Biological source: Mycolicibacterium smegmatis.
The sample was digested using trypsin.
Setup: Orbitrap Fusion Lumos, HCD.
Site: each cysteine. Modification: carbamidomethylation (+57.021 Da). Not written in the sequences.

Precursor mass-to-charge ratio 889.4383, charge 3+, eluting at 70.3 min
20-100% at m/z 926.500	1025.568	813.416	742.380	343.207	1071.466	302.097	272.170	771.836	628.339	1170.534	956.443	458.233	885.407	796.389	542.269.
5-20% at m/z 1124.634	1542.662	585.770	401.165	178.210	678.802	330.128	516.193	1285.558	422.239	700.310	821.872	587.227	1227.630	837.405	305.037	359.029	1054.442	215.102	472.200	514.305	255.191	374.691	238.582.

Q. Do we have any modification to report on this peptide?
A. No.

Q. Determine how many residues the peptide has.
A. Residues: 26.

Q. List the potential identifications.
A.
* WAGQVDDLADVDADAVVIANGIDAPR (firm, 99%)

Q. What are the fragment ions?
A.
int(VD) 215.102
y2 272.170
int(DAD) 302.097
int(VDD) 330.128
y3 343.207
int(ADVD) 401.165
y4 458.233
b5 542.269
y6 628.339
y7 742.380
y8-NH3 796.389
y8 813.416
b8 885.407
y9 926.500
b9 956.443
y10 1025.568
b10-NH3 1054.442
b10 1071.466
y11 1124.634
b11 1170.534
b12 1285.558
b15 1542.662

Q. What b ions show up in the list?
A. b5, b8, b9, b10, b11, b12 and b15.